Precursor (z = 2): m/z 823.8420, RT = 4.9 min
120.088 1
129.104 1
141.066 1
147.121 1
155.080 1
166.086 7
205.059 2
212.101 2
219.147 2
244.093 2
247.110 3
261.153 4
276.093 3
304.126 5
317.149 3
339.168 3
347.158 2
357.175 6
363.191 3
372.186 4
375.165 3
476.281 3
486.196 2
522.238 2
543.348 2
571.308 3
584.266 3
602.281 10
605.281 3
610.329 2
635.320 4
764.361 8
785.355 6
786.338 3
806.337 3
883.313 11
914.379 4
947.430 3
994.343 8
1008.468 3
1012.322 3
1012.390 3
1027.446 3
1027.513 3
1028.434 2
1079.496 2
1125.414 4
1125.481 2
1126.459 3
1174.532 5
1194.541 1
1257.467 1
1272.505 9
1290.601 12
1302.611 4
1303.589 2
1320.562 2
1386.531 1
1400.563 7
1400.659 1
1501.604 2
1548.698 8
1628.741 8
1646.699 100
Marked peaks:
y2 +NK	261.153
y5 +PDE	602.281
y8 +GGS[Phospho]	883.313
y11 +FLE	1272.505
y13 +GA	1400.563
b2 +VM[Oxidation]	247.110
b3 +G	304.126
b4 +A	375.165
b5 +F	522.238
b6 +L	635.320
b7 +E	764.361
b12	1257.467
b13 +E	1386.531
y3-H2O	372.186
y5-H2O	584.266
y8-H3PO4	785.355
y9-H3PO4	914.379
y9-H2O	994.343
y10-H3PO4	1027.446
y11-H3PO4	1174.532
y13-H3PO4	1302.611
b10-H3PO4	947.430
internal-EGG	244.093
internal-LEGG	357.175
Plausible peptides: {"VM[Oxidation]GAFLEGGS[Phospho]PDENK": 0.99}
Calculated monoisotopic mass: 1645.6695 Da; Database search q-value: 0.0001; Precursor neutral mass: 1645.669 Da; Order not shown by the fragments: V1-M2, G8-S10, P11-D12, N14-K15

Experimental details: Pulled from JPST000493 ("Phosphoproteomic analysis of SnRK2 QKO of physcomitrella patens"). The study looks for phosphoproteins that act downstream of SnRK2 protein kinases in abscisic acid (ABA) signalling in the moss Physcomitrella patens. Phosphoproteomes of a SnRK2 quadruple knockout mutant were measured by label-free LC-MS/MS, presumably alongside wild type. The sample: organism: Physcomitrella patens. Enzyme: trypsin. The instrument used was TripleTOF 5600.